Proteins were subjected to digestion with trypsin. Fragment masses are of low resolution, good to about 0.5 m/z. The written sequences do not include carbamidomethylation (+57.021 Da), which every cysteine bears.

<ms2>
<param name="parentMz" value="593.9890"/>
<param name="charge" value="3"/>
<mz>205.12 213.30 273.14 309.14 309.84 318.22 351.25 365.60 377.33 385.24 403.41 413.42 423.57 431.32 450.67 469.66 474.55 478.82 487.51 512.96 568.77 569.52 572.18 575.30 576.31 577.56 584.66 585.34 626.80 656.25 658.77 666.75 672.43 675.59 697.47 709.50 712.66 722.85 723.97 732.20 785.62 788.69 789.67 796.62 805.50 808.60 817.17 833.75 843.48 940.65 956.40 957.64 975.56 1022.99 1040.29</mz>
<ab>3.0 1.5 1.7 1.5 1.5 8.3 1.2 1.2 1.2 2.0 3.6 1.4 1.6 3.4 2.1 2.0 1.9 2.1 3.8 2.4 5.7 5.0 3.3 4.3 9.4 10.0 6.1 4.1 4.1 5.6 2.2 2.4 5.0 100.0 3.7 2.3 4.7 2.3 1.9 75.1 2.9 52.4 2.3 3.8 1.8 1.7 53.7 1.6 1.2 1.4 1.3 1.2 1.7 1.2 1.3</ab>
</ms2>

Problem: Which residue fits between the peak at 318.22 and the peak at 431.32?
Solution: Observed 113.10, residue mass 113.08, matched to leucine or isoleucine (L/I).

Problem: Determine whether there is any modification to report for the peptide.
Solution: Nope.

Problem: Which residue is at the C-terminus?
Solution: K, lysine.

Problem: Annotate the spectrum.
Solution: {"y(10)++": 626.80, "y(11)++ +P": 675.59, "y(12)++ +L": 732.20, "y(13)++ +I": 788.69, "y(14)++ +G": 817.17, "b(2) +FG": 205.12, "b(3) +I": 318.22, "b(4) +L": 431.32}

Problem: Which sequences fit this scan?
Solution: FGILPETEYEINKVK (almost certain)

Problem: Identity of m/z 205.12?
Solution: That peak, m/z 205.12, is b(2): the first 2 residues (FG), charge 1+.

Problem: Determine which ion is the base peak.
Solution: The identity of the m/z 675.59 peak is y(11)++: the last 11 residues (PETEYEINKVK), charge 2+.

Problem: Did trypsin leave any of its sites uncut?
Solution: missed=1; after K13.